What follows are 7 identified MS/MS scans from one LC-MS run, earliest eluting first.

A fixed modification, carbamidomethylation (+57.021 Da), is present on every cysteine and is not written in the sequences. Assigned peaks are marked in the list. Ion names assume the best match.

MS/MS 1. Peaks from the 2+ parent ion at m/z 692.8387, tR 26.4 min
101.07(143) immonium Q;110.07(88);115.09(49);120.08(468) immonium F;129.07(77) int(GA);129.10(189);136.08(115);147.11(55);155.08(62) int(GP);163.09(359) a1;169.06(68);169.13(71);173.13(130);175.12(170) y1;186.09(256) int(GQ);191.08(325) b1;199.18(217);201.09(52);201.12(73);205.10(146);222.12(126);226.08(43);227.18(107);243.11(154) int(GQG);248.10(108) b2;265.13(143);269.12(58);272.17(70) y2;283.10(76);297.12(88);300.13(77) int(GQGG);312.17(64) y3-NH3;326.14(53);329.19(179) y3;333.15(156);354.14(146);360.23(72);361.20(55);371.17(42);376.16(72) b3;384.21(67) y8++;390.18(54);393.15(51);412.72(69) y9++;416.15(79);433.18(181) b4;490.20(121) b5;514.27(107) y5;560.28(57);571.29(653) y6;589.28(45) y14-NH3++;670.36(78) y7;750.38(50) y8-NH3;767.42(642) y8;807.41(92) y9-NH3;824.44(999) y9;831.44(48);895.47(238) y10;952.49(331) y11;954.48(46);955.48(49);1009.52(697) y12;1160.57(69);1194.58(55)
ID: (+43.01)-FGQGGAGPVGGQGPR
Confidence: almost certain
Precursor mass error: -1.1 ppm; From protein: Splicing factor, proline- and glutamine-rich (SFPQ, P23246)

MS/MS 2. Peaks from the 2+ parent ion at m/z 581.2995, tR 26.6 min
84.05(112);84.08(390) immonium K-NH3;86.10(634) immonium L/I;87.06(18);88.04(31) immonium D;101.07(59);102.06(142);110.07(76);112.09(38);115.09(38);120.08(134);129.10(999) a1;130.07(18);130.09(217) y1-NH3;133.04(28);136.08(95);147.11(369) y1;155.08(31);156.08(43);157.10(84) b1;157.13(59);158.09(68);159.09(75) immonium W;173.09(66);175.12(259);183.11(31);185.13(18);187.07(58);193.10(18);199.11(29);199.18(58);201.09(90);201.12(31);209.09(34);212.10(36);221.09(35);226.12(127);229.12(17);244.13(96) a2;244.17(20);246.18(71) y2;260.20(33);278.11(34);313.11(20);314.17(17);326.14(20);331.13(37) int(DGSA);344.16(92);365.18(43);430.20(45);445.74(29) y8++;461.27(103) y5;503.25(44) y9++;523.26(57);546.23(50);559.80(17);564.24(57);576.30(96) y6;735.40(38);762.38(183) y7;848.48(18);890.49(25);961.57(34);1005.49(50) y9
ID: (+43.01)-IDKWDGSAVK
Confidence: almost certain
Precursor mass error: +1.6 ppm; From protein: Signal peptidase complex subunit 2 (SPCS2, Q15005)

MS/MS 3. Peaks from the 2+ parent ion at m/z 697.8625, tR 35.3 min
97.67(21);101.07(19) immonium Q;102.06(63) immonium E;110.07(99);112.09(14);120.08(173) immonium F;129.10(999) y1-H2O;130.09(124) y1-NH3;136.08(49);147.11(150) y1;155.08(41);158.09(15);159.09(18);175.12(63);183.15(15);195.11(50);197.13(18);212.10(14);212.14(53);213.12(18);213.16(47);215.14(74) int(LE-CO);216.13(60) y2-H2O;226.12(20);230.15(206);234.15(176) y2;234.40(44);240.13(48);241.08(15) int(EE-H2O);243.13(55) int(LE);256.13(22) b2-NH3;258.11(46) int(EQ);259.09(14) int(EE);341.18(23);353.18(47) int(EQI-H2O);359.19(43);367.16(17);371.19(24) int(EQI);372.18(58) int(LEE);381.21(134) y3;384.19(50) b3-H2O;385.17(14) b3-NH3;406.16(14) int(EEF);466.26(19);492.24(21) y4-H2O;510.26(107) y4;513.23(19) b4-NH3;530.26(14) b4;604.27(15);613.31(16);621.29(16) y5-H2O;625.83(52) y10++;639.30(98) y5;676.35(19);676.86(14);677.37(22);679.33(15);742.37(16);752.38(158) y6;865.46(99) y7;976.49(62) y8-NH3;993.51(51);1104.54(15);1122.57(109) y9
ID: (+43.01)-TKEQILEEFSK
Confidence: almost certain
Precursor mass error: +1.1 ppm; From protein: Heterogeneous nuclear ribonucleoprotein Q (SYNCRIP, O60506)

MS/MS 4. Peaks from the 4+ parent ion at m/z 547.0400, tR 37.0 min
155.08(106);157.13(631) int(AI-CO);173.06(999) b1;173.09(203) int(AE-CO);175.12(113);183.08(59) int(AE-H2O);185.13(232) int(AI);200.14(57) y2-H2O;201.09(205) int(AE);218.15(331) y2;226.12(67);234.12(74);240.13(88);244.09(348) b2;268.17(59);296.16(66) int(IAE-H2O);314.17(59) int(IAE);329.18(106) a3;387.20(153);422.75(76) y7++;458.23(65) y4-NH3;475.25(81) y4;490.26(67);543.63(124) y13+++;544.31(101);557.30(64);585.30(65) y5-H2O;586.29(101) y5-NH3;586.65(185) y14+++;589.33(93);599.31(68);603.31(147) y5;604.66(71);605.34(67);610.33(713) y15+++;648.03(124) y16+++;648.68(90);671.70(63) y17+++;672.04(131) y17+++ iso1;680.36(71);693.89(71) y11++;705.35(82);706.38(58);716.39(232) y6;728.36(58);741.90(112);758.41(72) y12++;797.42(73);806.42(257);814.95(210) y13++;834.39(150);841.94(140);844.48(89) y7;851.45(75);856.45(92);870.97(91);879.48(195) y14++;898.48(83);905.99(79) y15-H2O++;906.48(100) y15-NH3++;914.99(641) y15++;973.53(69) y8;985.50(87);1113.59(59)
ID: (+43.01)-EAIAELEREKEKLQQEAK
Confidence: almost certain
Precursor mass error: -3.5 ppm; From protein: Plectin (PLEC, Q15149)

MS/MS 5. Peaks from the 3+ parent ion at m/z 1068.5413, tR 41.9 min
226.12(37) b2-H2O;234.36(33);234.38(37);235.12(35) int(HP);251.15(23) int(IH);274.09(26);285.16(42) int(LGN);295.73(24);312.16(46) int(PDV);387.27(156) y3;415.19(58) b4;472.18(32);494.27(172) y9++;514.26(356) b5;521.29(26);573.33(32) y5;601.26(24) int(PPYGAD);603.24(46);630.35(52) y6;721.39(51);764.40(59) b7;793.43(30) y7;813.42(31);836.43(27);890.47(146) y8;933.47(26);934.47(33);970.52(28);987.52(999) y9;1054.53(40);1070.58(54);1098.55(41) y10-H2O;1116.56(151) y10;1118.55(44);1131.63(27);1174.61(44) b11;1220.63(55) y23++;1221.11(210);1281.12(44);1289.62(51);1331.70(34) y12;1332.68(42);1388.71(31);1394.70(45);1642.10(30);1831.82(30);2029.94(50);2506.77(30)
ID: (+43.01)-SLGNVIHPDVVVNGGQDQSKEPPYGADVLR
Confidence: highly likely
Precursor mass error: +0.4 ppm; From protein: Isoleucine--tRNA ligase, mitochondrial (IARS2, Q9NSE4)

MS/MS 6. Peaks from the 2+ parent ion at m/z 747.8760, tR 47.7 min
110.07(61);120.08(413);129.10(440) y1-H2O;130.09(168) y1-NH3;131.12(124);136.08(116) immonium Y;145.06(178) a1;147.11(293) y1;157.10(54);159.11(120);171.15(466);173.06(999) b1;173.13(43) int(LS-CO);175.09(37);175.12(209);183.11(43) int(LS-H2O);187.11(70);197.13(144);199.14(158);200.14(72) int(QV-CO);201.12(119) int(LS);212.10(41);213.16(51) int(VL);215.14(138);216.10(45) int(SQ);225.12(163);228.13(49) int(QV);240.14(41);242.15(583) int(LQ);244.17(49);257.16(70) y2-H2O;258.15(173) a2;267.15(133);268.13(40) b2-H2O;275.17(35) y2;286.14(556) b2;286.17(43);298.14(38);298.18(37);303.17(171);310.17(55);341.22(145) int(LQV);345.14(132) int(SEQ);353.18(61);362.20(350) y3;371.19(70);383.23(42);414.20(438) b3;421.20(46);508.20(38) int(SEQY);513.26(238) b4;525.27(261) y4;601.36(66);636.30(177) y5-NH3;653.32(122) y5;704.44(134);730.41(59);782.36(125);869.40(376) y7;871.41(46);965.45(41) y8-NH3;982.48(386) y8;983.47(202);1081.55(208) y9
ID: (+43.01)-ELQVLSEQYSQK
Confidence: almost certain
Precursor mass error: +0.8 ppm; From protein: TRIO and F-actin-binding protein (TRIOBP, Q9H2D6)

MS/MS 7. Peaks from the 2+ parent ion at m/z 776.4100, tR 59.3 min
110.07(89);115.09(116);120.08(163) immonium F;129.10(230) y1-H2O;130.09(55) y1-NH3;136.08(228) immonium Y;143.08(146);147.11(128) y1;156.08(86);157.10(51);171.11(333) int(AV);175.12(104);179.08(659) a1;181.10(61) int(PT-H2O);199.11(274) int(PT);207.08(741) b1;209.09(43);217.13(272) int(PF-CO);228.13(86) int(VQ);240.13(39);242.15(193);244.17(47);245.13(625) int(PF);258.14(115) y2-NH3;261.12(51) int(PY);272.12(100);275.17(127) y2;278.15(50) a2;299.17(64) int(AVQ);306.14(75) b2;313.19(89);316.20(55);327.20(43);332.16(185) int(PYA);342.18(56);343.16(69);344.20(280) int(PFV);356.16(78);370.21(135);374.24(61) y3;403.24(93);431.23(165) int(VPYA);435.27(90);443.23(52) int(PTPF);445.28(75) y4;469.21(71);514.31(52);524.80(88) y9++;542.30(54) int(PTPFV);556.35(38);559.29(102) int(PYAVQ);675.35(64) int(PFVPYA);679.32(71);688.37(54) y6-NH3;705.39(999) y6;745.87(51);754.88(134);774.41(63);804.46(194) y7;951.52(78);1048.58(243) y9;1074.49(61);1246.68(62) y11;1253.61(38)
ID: (+43.01)-YVPTPFVPYAVQK
Confidence: highly likely
Precursor mass error: -5.1 ppm; From protein: Glucose 1,6-bisphosphate synthase (PGM2L1, Q6PCE3)

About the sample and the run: Taxonomy: Homo sapiens. Sample details: material: lung tissue; clinical group: lung squamous cell carcinoma tumor; method: label-free LC-MS/MS, Q Exactive, basic reversed-phase fractionation; fraction: bRPLC fraction 09. Digestion protease: trypsin. Ions fragmented via HCD.